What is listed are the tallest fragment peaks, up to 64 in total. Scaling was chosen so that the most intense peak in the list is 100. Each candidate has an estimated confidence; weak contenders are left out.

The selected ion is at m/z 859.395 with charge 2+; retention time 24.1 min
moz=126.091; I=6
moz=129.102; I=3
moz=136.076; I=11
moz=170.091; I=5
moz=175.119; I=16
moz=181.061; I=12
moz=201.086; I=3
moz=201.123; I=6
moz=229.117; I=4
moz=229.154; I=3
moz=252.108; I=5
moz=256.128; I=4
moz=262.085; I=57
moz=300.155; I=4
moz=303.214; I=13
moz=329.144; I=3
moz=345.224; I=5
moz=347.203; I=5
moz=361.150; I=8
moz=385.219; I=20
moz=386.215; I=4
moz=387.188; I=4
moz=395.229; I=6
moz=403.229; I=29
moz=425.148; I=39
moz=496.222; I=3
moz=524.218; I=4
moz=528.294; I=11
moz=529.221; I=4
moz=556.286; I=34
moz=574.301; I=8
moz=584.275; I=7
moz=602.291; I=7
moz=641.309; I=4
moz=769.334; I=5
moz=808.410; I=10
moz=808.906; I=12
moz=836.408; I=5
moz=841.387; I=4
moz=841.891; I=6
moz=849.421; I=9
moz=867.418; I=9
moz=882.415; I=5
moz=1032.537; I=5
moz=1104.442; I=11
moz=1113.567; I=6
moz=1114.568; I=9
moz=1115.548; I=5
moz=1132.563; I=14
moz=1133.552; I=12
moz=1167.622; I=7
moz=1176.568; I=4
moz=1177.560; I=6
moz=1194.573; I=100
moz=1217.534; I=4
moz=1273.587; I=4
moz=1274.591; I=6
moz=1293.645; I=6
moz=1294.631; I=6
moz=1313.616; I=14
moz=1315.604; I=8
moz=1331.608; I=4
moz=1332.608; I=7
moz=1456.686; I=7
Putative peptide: NM(+15.99)YVPTESGYASNLR (medium)
What each peak is: 1194.573 = y_11; 262.085 = b_2; 425.148 = b_3; 385.219 = y_3-NH3; 175.119 = y_1; 136.076 = imm(Y); 849.421 = y_8-H2O; 361.150 = b_3-CH4SO; 1456.686 = y_13; 1177.560 = y_11-NH3; 1293.645 = y_12; 524.218 = b_4; 1176.568 = y_11-H2O; 496.222 = a_4

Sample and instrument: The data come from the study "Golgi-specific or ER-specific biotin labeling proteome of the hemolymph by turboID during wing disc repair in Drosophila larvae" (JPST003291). The sample originates from Drosophila melanogaster. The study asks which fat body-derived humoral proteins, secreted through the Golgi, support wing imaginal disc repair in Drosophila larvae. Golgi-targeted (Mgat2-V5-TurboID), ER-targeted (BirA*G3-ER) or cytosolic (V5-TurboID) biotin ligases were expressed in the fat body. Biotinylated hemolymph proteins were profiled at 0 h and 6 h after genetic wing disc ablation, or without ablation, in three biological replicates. Sample conditions: material: larval hemolymph; genotype: fat body Mgat2-V5-TurboID (Golgi-targeted); treatment: wing disc ablation. Peptides were produced with trypsin as the protease. The instrument was Q Exactive, and the fragmentation method was HCD.